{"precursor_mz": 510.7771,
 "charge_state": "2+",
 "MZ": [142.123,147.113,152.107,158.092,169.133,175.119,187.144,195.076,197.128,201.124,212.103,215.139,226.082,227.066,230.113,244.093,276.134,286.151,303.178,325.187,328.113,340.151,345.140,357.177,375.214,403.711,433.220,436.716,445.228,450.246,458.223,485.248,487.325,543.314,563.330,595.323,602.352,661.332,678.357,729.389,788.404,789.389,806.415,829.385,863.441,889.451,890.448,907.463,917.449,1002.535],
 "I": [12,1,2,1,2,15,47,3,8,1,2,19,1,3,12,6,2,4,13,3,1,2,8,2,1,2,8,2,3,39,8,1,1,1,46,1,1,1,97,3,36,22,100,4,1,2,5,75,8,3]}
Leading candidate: ITQDIFQR
Probability correct: 99%
Calculated mass: 1019.5400 Da | Cleavages seen: 7 of 7 | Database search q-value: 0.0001 | Source protein: Methionine--tRNA ligase, cytoplasmic (Mars1, Q68FL6) | Protein positions: 367-374 | Species: Mus musculus | Measured neutral mass: 1019.540 Da | Residues the ladder does not order: none
Fragment annotation:
  175.119 y(1)
  303.178 y(2)
  450.246 y(3)
  563.330 y(4)
  678.357 y(5)
  806.415 y(6)
  403.711 y(6)++
  907.463 y(7)
  215.139 b(2)
  458.223 b(4)
  158.092 y(1)-NH3
  286.151 y(2)-NH3
  433.220 y(3)-NH3
  661.332 y(5)-NH3
  788.404 y(6)-H2O
  789.389 y(6)-NH3
  889.451 y(7)-H2O
  445.228 y(7)-H2O++
  197.128 b(2)-H2O
  325.187 b(3)-H2O
  187.144 a(2)
  212.103 int TQ-H2O
  230.113 int TQ
  244.093 int QD
  276.134 int FQ
  345.140 int TQD
  357.177 int QDI

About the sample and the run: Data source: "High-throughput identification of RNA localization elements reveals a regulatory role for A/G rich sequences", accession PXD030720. The material is from Mus musculus. The sample: material: RNA pull-down eluate from differentiated neuronal cell lysate; extract: desthiobiotinylated RNA affinity purification. The digesting enzyme was trypsin. Run on Q Exactive HF. These are deconvoluted peaks, so an ion of higher charge, the precursor included, can appear at its 1+ m/z.